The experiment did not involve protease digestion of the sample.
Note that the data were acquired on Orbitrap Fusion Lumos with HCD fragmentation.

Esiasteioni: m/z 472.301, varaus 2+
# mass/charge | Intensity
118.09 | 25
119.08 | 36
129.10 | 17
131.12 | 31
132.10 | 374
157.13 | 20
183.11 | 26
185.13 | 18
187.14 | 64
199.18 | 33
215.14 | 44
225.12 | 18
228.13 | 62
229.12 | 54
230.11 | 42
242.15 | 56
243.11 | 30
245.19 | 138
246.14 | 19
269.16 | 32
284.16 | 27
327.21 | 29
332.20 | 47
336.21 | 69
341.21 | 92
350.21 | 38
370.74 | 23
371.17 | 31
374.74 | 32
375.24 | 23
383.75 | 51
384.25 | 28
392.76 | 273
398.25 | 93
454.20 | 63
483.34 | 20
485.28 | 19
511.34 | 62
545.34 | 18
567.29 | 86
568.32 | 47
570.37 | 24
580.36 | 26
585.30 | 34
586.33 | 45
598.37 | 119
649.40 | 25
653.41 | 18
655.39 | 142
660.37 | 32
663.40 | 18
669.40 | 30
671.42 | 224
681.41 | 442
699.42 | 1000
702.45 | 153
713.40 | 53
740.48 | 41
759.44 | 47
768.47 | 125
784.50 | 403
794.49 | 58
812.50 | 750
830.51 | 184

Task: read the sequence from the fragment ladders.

Precursor m/z = 472.301, charge = 2+, neutral mass = 942.587 Da.

y ladder as read from the C-terminus, with water plus a proton (19.018) as the base:
y1 132.10: +113.08 = L/I
y2 245.19: +113.09 = L/I
y? 702.45: +457.26 = residues not identified by this step
y? 830.51: +128.06 = Q
Step from the final y ion to the whole peptide (MH+): 113.08 = L/I

The b-ion series, read from the N-terminus, with a start of 1.007 (one proton):
b2 242.15: +241.14 = possibly L/I + Q
b3 398.25: +156.10 = R
b4 511.34: +113.09 = L/I
b5 598.37: +87.03 = S
b6 699.42: +101.05 = T
b7 812.50: +113.08 = L/I
Delta (MH+ - H2O - last b): 113.08 = L/I

The matching sequence is IQRLSTLI, which has a calculated mass of 942.586 Da. The steps do not tell L from I, so the letters chosen there are not shown by the ladders.

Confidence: 99%
Ions assigned: y1 = 132.10; TL-CO internal = 187.14; TL internal = 215.14; b2-NH3 = 225.12; b2 = 242.15; y2 = 245.19; b6-H2O²⁺ = 341.21; b6²⁺ = 350.21; b3 = 398.25; a4 = 483.34; QRLS internal = 485.28; b4 = 511.34; a5 = 570.37; b5-H2O = 580.36; b5 = 598.37; a6 = 671.42; b6-H2O = 681.41; b6 = 699.42; y6 = 702.45; a7 = 784.50; b7-H2O = 794.49; b7 = 812.50; y7 = 830.51